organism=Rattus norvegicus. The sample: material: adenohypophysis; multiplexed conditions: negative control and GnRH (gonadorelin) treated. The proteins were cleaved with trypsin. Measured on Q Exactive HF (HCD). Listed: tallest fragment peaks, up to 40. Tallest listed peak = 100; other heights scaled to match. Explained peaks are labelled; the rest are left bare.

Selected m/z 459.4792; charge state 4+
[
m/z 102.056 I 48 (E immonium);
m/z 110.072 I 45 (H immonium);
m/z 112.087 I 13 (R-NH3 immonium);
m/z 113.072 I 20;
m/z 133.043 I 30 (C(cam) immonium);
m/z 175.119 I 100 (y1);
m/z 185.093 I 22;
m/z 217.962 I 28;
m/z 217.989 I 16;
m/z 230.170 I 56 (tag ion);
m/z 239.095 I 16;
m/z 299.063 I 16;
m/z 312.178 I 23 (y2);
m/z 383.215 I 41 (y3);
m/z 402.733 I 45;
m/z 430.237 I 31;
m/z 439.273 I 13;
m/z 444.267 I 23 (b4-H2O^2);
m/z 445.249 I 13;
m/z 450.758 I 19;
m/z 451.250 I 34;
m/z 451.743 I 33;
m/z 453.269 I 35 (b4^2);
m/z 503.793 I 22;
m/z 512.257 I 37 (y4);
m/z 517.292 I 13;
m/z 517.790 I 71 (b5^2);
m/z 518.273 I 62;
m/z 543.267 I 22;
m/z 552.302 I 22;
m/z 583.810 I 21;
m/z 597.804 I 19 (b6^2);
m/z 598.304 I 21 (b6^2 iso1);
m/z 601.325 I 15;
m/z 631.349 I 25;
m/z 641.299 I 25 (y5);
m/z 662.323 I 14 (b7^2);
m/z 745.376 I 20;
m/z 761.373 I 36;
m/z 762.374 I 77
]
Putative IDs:
#1 [TMT6plex]-K[TMT6plex]C[Carbamidomethyl]GTEC[Carbamidomethyl]EEAHR (confidence 99%)
Theoretical neutral mass: 1833.8867 Da
Mass error: +0.5 ppm
Share of listed intensity explained: 48%
Bond coverage: 7 of 10
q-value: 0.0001
Protein: SNF2 histone linker PHD RING helicase (Shprh, A0A8I6A1C4)
Precursor neutral mass: 1833.888 Da
Stretches of unproven order: K1-T4